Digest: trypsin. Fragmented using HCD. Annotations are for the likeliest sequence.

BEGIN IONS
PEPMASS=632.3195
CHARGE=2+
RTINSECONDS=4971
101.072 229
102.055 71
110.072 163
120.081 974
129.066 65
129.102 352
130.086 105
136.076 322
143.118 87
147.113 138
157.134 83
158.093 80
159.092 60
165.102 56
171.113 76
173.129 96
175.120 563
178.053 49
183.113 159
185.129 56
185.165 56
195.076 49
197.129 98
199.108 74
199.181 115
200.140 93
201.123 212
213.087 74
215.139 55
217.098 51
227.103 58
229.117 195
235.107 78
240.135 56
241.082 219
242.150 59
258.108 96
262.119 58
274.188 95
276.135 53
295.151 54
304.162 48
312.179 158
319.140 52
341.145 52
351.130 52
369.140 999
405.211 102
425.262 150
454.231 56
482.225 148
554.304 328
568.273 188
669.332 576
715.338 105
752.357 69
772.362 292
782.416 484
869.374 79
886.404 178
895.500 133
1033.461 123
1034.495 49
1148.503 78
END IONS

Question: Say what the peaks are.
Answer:
m/z 101.072: immonium Q
m/z 102.055: immonium E
m/z 110.072: immonium H
m/z 158.093: y1-NH3
m/z 175.120: y1
m/z 213.087: a2
m/z 241.082: b2
m/z 242.150: internal QL
m/z 258.108: internal EQ
m/z 295.151: y2-NH3
m/z 312.179: y2
m/z 341.145: a3
m/z 351.130: b3-H2O
m/z 369.140: b3
m/z 425.262: y3
m/z 454.231: a4
m/z 482.225: b4
m/z 554.304: y4
m/z 669.332: y5
m/z 782.416: y6
m/z 895.500: y7

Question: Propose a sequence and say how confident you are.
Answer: (pyro)-QEQLLDEIHR 0.99
Apparently also in the isolation window: LDFNGFYTER, 2+, precursor 631.30. Ions: b2 229.117, y2 304.162, y3 405.211, y4 568.273, y5 715.338, y6 772.362, y7 886.404, y9 1148.503